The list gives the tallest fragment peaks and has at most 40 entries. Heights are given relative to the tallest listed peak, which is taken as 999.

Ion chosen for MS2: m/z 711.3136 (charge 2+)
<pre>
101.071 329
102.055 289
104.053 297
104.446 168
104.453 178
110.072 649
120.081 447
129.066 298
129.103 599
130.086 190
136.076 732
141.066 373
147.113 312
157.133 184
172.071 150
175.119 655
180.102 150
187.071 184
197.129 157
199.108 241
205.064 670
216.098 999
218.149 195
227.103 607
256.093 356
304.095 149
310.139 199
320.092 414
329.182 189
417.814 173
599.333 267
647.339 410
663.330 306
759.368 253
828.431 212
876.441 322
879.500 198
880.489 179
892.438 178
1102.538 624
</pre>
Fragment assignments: y1 +R (175.119), y5 (647.339), y7 +TQ (876.441), y9 +PE (1102.538), b2 +M[+15.9949]G (205.064), b3 +D (320.092), b2-CH4SO (141.066), b3-CH4SO (256.093), Imm-Q (101.071), Imm-E (102.055), Imm-M (104.053)
Candidate: M[+15.9949]GDPETQPIMMR
Probability correct: 90%
Other candidates: nothing close
PTMs: oxidation on M1
Chemical formula: C57H96N16O20S3
Monoisotopic mass: 1420.6149 Da
Precursor mass error: -1.6 ppm
Intensity explained: 35%
Cleavages seen: 5 of 11
Organism: Bordetella bronchiseptica
Order taken from the database: M1-G2, P4-E5, T6-Q7, P8-M11

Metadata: The sample is from Bordetella bronchiseptica. Sample conditions: material: cells; medium: Stainer-Scholte medium. The protease used was trypsin. Mass spectrometer used: Q Exactive.